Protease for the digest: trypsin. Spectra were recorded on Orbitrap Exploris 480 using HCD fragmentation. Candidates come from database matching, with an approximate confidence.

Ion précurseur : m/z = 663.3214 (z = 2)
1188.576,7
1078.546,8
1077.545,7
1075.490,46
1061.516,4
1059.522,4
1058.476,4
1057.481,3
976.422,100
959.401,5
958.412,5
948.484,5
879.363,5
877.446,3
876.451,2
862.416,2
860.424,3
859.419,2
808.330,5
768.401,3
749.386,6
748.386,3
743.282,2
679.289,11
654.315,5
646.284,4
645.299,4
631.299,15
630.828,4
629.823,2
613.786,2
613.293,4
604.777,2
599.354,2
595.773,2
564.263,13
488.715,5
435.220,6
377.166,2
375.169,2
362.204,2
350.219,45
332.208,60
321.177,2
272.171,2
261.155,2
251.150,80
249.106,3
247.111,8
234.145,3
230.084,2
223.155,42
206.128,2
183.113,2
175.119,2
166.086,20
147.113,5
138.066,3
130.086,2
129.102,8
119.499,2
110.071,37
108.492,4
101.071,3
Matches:
1. HLVPAEDENSSK [99%]
Mods: none; Theoretical neutral mass: 1324.6259 Da; Intensity explained: 76%; Bonds covered: 11 of 11; Protein: Dihydrolipoyl dehydrogenase (lpdA, D6AXU6); Protein positions: 206-217; Stretches of unproven order: none
Marked peaks: {"147.113": "y1 +K", "234.145": "y2 +S", "321.177": "y3 +S", "435.220": "y4 +N", "564.263": "y5 +E", "679.289": "y6 +D", "808.330": "y7 +E", "879.363": "y8 +A", "976.422": "y9 +P", "488.715": "y9++", "1075.490": "y10 +V", "1188.576": "y11 +L", "251.150": "b2 +HL", "350.219": "b3 +V", "129.102": "y1-H2O", "130.086": "y1-NH3", "958.412": "y9-H2O", "959.401": "y9-NH3", "1057.481": "y10-H2O", "332.208": "b3-H2O", "223.155": "a2", "654.315": "prec-H2O++", "110.071": "imm. H", "1058.476": "y10-H2O isotope"}